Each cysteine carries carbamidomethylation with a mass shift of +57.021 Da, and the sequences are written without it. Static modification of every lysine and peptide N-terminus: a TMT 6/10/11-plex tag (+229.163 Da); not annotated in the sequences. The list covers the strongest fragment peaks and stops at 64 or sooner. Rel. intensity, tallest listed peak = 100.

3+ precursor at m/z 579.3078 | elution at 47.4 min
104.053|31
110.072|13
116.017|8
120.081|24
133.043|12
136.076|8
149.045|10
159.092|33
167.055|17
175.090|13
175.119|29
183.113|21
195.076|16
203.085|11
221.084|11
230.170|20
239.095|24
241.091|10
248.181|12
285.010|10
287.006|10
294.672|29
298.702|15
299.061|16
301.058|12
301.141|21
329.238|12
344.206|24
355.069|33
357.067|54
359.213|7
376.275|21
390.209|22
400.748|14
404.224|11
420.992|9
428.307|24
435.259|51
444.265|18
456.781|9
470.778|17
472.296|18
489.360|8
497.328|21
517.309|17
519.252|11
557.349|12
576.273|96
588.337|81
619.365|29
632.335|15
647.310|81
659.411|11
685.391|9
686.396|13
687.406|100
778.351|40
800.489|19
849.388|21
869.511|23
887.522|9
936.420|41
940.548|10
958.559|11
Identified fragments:
  104.053 imm M
  133.043 imm C(cam)
  175.090 internal-AM-28
  175.119 y1
  203.085 internal-AM
  230.170 cleaved tag
  329.238 b1
  390.209 y3
  428.307 b2
  519.252 y4
  576.273 y5
  588.337 b3
  647.310 y6
  659.411 a4
  687.406 b4
  778.351 y7
  800.489 b5
  849.388 y8
  869.511 b6-18
  887.522 b6
  936.420 y9
  940.548 b7-18
  958.559 b7
Shortlist:
1. VVCVLSAMAGETNR	very strong
Modifications: only the fixed ones; Elemental formula: C69[13C]4H127N20[15N]O23S2; Bonds covered: 12 of 13; Precursor neutral mass: 1734.902 Da

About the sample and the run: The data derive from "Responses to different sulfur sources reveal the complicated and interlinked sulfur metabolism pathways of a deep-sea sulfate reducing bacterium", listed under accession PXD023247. The specimen is from Oceanidesulfovibrio marinus. Digestion enzyme: trypsin. Run on Q Exactive Plus, fragmented with HCD.